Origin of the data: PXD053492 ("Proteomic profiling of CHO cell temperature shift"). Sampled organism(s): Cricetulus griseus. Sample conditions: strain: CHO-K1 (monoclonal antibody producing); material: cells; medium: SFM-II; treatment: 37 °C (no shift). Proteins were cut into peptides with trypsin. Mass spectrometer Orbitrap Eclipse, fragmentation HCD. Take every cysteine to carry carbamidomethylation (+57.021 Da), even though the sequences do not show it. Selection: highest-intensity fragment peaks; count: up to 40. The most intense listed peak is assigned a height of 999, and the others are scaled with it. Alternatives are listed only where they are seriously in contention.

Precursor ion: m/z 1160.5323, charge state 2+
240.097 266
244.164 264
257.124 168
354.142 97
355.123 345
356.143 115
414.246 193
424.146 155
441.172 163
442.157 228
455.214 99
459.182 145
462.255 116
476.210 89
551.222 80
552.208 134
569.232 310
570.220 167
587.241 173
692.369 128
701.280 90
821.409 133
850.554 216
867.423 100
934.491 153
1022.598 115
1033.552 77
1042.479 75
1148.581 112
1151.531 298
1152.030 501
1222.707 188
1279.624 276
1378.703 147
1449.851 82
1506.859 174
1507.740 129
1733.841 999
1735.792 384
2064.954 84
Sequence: QQDSQPEEVMDVLEMVESVK (99%)
PTMs: none
Elemental formula: C96H158N24O38S2
Precursor mass error: -4.7 ppm
Cleavages seen: 12 of 19
Measured neutral mass: 2319.050 Da
Order not shown by the fragments: D3-S4, P6-E7, M15-V16, E17-K20
Ions assigned:
240.097 266 b2-NH3+
244.164 264 ?
257.124 168 b2+
354.142 97 b3-H2O+
355.123 345 b3-NH3+
356.143 115 internal PEE
414.246 193 ?
424.146 155 ?
441.172 163 b4-H2O+
442.157 228 b4-NH3+
455.214 99 internal PEEV
459.182 145 b4+
462.255 116 y4+
476.210 89 ?
551.222 80 ?
552.208 134 ?
569.232 310 b5-H2O+
570.220 167 b5-NH3+
587.241 173 b5+
692.369 128 y6+
701.280 90 internal PEEVMD
821.409 133 y7+
850.554 216 ?
867.423 100 y15++
934.491 153 y8+
1022.598 115 ?
1033.552 77 y9+
1042.479 75 ?
1148.581 112 y10+
1151.531 298 precursor-H2O++
1152.030 501 precursor-NH3++
1222.707 188 ?
1279.624 276 y11+
1378.703 147 y12+
1449.851 82 ?
1506.859 174 ?
1507.740 129 y13+
1733.841 999 y15+
1735.792 384 ?
2064.954 84 ?